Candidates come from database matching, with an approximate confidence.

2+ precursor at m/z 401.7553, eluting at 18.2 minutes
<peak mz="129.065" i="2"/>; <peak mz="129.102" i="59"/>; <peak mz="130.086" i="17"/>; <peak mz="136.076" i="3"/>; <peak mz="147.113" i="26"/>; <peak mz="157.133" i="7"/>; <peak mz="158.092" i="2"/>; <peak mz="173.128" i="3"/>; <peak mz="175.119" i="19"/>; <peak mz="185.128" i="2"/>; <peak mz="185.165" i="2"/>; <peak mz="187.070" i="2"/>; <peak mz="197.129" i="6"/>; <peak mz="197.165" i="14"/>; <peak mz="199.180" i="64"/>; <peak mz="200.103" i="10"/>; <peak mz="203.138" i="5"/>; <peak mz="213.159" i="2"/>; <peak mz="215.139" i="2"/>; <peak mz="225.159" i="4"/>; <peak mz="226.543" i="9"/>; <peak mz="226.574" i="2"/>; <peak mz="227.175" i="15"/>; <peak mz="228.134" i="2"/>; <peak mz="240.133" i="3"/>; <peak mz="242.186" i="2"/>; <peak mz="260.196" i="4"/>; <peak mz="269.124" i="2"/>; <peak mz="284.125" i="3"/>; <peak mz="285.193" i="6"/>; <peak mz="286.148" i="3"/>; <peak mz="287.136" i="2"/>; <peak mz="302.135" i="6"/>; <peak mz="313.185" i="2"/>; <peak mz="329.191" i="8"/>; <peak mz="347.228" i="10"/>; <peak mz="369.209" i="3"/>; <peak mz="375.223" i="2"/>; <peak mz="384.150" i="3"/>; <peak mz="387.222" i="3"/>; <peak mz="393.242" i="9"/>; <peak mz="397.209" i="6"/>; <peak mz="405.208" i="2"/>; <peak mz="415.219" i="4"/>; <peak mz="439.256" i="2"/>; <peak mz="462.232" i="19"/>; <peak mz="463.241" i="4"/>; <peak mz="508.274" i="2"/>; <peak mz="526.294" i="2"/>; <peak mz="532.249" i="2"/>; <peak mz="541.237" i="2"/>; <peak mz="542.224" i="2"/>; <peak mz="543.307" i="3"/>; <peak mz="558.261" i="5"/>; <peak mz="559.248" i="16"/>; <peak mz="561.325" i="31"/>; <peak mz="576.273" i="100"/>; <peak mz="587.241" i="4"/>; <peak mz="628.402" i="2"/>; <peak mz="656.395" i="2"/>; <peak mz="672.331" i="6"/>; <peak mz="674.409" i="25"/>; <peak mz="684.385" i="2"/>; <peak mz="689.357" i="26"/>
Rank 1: KIVDSIK
How sure: highly likely, 95%
Error: +0.1 ppm | Share of listed intensity explained: 35% | Measured neutral mass: 801.496 Da | Residues the ladder does not order: V3-D4
Fragment matches:
129.102 y1-H2O
561.325 y5
147.113 y1
674.409 y6
130.086 y1-NH3
347.228 y3
393.242 prec-NH3^2+
329.191 y6-NH3^2+
302.135 int(VDS)
260.196 y2
415.219 int(IVDS)
225.159 b2-NH3
543.307 b5
284.125 int(VDS-H2O)
439.256 b4-NH3
628.402 a6
242.186 b2
656.395 b6

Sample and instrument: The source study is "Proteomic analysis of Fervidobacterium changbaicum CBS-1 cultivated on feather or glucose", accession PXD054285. Organism of origin: Fervidobacterium changbaicum. Bead-beating protein extraction, short SDS-PAGE migration, single band excision, cysteine alkylation, trypsin digestion; Exploris 480 data-dependent acquisition, label-free spectral counting. The digest was prepared with trypsin. The instrument in this experiment was Orbitrap Exploris 480.